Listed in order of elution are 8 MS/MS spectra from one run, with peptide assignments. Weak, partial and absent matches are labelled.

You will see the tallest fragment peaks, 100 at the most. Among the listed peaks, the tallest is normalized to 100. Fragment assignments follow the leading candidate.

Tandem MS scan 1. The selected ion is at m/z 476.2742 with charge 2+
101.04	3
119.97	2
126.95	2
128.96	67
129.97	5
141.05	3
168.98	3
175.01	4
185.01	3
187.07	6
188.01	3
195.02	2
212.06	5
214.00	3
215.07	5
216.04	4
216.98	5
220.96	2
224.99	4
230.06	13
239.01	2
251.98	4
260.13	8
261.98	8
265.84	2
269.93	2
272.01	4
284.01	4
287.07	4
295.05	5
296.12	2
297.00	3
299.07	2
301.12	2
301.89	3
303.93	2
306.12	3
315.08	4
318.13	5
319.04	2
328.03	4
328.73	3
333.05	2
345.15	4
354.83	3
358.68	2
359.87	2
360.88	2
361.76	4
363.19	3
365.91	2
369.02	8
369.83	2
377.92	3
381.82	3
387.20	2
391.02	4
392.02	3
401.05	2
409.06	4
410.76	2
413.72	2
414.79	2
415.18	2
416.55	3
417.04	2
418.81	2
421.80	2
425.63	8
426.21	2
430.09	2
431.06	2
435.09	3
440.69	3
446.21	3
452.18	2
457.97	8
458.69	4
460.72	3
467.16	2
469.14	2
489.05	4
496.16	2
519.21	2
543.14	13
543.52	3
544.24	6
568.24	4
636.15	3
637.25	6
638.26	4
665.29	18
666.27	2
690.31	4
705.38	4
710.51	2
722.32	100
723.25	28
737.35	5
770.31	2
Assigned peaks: 175.01 [y1] | 469.14 [y3] | 568.24 [y4] | 665.29 [y5] | 722.32 [y6] | 230.06 [b2] | 287.07 [b3] | 212.06 [b2-H2O] | 119.97 [imm. F] | 666.27 [y5+i] | 723.25 [y6+i]
Top candidate: TKGPVFFR, 0.85; alternatively something unlisted, 0.15
PTMs: none | Explained intensity: 33% | Backbone bonds with an ion: 5 of 7 | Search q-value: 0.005 | Order taken from the database: T1-K2

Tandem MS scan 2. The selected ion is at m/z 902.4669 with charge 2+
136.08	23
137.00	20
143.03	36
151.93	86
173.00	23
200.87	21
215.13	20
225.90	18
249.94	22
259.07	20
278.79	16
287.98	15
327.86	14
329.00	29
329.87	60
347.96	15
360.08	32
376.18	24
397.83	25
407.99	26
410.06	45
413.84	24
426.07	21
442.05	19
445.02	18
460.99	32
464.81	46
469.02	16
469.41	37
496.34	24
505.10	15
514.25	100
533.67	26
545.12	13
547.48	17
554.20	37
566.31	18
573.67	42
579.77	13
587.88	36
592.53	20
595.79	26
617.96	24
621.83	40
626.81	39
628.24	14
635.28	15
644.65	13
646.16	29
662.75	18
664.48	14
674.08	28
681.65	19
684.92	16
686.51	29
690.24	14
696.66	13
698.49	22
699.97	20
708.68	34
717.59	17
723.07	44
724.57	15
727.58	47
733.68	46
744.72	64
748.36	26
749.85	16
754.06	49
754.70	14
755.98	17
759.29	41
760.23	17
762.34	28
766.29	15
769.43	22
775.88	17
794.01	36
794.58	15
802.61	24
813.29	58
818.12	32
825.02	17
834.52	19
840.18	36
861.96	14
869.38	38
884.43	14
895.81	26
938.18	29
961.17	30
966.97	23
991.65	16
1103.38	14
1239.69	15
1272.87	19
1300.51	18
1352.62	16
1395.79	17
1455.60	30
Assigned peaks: none
Top candidate: no peptide assigned

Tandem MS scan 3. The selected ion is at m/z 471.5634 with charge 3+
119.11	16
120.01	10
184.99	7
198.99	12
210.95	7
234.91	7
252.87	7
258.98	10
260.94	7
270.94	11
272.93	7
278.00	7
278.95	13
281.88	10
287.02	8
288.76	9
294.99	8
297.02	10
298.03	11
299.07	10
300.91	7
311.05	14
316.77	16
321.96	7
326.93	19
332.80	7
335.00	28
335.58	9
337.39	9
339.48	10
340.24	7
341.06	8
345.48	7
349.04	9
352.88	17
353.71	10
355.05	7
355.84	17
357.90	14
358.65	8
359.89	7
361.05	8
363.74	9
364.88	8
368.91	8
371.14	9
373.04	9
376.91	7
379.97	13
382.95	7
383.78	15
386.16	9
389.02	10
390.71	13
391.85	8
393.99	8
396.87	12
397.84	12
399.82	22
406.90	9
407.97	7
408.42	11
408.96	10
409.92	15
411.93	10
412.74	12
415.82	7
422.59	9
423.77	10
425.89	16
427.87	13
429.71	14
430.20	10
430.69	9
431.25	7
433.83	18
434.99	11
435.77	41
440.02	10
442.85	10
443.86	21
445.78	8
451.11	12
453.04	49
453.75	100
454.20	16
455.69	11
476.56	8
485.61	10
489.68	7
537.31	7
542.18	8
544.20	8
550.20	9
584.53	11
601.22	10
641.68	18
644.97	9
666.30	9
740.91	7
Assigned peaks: none
Top candidate: unassigned

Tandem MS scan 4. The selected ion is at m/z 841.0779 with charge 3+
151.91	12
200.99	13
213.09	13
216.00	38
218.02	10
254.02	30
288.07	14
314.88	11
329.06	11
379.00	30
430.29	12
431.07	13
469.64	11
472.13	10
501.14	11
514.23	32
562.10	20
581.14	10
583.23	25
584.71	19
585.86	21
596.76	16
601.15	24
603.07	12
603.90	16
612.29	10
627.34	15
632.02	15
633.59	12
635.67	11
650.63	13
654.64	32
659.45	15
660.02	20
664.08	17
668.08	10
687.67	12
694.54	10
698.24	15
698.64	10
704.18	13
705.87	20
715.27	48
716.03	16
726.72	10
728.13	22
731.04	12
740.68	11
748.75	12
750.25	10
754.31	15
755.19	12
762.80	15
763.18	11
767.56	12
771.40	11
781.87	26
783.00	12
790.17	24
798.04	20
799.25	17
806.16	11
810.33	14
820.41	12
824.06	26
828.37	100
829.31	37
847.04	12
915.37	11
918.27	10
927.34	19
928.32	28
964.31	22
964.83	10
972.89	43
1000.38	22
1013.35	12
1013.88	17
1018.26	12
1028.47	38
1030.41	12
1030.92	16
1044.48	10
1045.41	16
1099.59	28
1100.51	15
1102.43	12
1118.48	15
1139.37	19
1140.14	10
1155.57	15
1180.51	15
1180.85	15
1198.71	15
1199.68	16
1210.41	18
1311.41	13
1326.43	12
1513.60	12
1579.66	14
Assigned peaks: none
Top candidate: unassigned

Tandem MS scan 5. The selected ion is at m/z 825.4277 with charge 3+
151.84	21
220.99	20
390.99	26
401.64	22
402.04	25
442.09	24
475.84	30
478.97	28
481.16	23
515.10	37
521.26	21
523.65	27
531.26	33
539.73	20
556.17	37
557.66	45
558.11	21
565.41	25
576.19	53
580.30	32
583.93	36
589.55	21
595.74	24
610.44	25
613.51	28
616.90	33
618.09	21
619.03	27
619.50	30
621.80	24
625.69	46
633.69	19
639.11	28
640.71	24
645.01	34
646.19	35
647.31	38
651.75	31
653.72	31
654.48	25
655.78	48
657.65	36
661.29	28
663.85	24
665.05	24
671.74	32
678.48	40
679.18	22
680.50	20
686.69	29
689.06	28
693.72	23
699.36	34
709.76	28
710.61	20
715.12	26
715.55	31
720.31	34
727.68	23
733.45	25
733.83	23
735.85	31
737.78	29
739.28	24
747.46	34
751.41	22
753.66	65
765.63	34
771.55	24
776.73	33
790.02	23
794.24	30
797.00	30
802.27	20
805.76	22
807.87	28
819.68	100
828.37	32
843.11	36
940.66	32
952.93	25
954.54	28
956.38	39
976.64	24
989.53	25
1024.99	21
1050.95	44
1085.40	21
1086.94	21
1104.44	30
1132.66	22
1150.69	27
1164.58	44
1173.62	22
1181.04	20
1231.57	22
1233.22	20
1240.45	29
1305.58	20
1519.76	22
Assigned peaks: 956.38 [y9] | 478.97 [y9^2] | 1085.40 [y10] | 616.90 [y11^2] | 802.27 [b7] | 402.04 [b7^2] | 515.10 [b9^2] | 565.41 [b10^2] | 621.80 [b11^2] | 1050.95 [b18^2] | 1086.94 [b19^2] | 1164.58 [b21^2] | 776.73 [b21^3] | 819.68 [precursor-H2O^3]
Top candidate: RYPASLNPETLFEPAEREAVGK, 0.40; alternatively something unlisted, 0.60

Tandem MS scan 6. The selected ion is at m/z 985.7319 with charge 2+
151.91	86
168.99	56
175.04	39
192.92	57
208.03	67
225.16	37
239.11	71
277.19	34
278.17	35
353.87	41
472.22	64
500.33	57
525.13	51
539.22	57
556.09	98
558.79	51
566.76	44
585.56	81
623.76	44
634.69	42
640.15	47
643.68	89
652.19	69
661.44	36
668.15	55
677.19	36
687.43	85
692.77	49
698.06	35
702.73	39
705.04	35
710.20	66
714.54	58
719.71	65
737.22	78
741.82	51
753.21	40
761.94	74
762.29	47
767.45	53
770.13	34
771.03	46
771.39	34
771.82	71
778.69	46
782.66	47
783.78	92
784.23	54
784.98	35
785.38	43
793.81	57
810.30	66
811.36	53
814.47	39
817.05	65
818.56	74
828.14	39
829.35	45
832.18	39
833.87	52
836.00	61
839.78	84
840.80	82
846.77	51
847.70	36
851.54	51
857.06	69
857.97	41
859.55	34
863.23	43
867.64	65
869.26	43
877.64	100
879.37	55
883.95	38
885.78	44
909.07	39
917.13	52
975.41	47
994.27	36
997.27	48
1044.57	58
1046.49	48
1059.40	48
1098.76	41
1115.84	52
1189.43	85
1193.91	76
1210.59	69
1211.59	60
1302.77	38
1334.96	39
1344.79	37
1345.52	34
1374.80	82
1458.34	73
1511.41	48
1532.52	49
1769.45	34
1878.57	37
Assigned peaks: none
Top candidate: unassigned

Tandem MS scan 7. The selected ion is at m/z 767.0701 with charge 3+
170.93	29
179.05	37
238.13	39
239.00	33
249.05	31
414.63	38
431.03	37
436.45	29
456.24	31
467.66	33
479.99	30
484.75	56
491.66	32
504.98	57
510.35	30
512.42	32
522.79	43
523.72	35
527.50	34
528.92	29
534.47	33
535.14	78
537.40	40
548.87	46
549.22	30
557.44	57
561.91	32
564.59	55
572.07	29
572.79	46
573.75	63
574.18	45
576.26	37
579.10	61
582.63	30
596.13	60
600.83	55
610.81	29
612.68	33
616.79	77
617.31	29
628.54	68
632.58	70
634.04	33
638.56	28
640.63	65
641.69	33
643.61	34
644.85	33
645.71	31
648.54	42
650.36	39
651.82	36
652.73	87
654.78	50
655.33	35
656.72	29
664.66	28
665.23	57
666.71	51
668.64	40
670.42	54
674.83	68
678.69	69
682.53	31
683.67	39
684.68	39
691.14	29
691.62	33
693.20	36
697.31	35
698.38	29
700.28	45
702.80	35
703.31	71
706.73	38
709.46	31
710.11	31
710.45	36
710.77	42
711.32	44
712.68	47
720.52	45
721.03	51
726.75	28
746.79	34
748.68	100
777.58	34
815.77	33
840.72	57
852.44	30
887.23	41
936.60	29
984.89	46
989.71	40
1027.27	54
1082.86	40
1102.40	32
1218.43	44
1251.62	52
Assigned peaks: none
Top candidate: no peptide assigned

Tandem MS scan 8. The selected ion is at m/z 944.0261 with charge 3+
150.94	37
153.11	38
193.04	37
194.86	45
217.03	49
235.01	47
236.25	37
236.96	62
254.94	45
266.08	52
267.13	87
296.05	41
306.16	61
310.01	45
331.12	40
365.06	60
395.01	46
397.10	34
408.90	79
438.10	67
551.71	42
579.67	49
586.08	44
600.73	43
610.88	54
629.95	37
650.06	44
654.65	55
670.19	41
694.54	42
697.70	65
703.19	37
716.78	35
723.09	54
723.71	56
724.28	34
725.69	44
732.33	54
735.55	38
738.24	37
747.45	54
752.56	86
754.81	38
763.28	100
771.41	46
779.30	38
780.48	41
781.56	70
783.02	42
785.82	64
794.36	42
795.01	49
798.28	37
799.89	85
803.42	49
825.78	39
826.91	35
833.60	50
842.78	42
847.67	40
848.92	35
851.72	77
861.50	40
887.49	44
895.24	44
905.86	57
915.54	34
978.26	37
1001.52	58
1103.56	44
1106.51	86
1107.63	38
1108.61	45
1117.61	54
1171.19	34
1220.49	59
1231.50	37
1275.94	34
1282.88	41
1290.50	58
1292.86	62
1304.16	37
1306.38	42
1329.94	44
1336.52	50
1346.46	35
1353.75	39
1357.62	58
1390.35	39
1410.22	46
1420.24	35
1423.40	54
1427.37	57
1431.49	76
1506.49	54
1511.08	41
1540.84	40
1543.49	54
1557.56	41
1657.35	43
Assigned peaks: none
Top candidate: no confident match

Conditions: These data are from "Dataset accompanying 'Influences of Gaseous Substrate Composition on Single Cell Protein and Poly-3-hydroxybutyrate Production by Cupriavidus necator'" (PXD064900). Biological source: Cupriavidus necator H16. Sample details: strain: H16 (ATCC 17699); material: cell pellet; medium: defined minimal medium DSM 55 modified. Protein cleavage by trypsin. MS/MS acquired on Orbitrap Fusion Lumos. Fragments were measured at unit resolution, so match them within 0.5 m/z.